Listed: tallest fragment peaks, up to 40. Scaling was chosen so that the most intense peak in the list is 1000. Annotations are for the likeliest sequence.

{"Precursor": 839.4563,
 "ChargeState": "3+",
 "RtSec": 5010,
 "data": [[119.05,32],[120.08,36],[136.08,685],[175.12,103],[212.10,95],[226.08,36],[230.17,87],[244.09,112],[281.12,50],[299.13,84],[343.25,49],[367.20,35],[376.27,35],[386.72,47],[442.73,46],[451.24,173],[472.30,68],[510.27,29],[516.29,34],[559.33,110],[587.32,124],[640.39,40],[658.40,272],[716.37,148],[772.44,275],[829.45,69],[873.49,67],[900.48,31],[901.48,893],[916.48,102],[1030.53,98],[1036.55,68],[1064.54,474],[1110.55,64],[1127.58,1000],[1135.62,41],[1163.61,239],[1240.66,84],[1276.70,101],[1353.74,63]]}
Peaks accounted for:
y1 +R	175.12
y5	516.29
y6 +A	587.32
y7 +E	716.37
y8 +I	829.45
y9 +S	916.48
y10 +N	1030.53
y11 +P	1127.58
y12 +I	1240.66
y13 +L	1353.74
b1 +[TMT6plex]-I	343.25
b2 +E	472.30
b3 +S	559.33
b4 +V	658.40
b5 +N	772.44
b6 +E	901.48
b7 +Y	1064.54
b8 +V	1163.61
b9 +L	1276.70
y11-NH3	1110.55
b4-H2O	640.39
a6	873.49
a7	1036.55
a8	1135.62
internal PN	212.10
internal NE-H2O	226.08
internal NE	244.09
internal PNS-H2O	281.12
internal PNS	299.13
imm Y	136.08
cleaved tag	230.17
First choice: [TMT6plex]-IESVNEYVLIPNSIEAAQAAR (confidence 0.99)
Precursor mass error: -0.6 ppm
Intensity explained: 93%
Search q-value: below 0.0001
Precursor neutral mass: 2515.347 Da
Order not fixed by the main ion series: A17-A20

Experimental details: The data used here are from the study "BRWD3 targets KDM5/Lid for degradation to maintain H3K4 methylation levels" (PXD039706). The origin of the sample is Drosophila melanogaster. Sample details: material: embryos; time: 18-24 h after egg laying; extract: anti-HA immunoprecipitation; mixed conditions: BRWD3-HA IP and Oregon-R control IP, 3 replicates each. Peptides were produced with trypsin as the protease. Acquired on Orbitrap Fusion with HCD.